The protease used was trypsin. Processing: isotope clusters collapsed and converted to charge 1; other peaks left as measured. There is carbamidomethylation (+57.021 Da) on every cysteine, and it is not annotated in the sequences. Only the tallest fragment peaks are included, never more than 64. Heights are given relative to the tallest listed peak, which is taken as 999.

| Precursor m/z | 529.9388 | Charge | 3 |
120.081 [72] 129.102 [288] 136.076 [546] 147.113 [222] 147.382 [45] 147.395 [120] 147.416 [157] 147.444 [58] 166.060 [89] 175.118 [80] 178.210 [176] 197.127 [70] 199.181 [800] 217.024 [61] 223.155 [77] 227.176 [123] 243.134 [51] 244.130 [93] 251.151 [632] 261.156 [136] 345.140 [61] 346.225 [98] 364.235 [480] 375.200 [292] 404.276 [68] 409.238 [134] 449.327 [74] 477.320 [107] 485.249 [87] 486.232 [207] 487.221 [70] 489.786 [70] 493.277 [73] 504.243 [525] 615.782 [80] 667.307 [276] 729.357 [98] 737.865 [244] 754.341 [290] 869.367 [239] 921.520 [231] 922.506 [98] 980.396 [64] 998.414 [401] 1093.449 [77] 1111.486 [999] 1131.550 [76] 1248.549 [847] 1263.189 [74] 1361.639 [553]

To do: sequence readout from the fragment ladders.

Since the precursor at m/z 529.9388 has charge 3+, its neutral mass is 1586.795 Da.

Reading from the C-terminal end, the y series starts at water plus a proton (19.018):
y1 147.113: +128.095 = K
y2 261.156: +114.043 = N
y3 375.200: +114.044 = N
y4 504.243: +129.043 = E
y5 667.307: +163.064 = Y
y6 754.341: +87.034 = S
y7 869.367: +115.026 = D
y8 998.414: +129.047 = E
y9 1111.486: +113.072 = L/I
y10 1248.549: +137.063 = H
y11 1361.639: +113.090 = L/I
From the last y ion to the intact peptide (MH+): 226.16 = maybe L/I + L/I

b series (read from the N-terminus; start 1.007, a proton):
b2 227.176: +226.169 = maybe L/I + L/I
b4 477.320: +250.144 = perhaps H + L/I (order unknown)

Putting the steps together: [226.169 Da]LHLEDSYENNK. This is not a full sequence. Any L could be I.

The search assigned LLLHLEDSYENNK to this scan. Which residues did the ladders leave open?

LL weighs 226.168, for the gap of 226.169.
Calculated mass 1586.794 Da; observed 1586.795 Da.

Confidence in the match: 99%
Explained peaks: 147.113 y1, 261.156 y2, 375.200 y3, 504.243 y4, 667.307 y5, 754.341 y6, 869.367 y7, 998.414 y8, 1111.486 y9, 1248.549 y10, 1361.639 y11, 737.865 y12++, 227.176 b2, 477.320 b4, 129.102 y1-H2O, 244.130 y2-NH3, 486.232 y4-H2O, 487.221 y4-NH3, 980.396 y8-H2O, 615.782 y10-H2O++, 729.357 y12-NH3++, 199.181 a2, 449.327 a4, 223.155 int LH-CO, 243.134 int LE, 251.151 int LH, 364.235 int LLH, 493.277 int LHLE, 136.076 imm. Y